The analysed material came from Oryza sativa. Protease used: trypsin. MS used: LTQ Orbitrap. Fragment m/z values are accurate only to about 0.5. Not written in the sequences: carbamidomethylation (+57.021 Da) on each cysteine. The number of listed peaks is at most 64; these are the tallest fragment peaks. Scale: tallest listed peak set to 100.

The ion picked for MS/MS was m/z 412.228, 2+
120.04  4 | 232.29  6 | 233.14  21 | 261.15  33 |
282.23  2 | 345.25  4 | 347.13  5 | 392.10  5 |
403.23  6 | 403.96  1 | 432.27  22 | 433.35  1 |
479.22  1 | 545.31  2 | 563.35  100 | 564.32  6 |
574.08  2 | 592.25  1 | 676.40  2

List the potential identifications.
FLMSIGR
Chance of being right: 0.98
Alternative assignments: none

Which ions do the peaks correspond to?
y2	232.29
y3	345.25
y4	432.27
y5	563.35
b2	261.15
b3	392.10
b4	479.22
y5-H2O	545.31
a2	233.14
parent-H2O^2+	403.23
y4 13C	433.35

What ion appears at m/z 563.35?
m/z: 563.35 | Ion: y5 | Description: the last 5 residues (MSIGR), charge 1+

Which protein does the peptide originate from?
YbaK/aminoacyl-tRNA synthetase-associated domain-containing protein (OsJ_08514, B9F3F2), residues 151 to 157 (not unique: other genes encoding it, 2).

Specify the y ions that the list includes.
y2, y3, y4 and y5.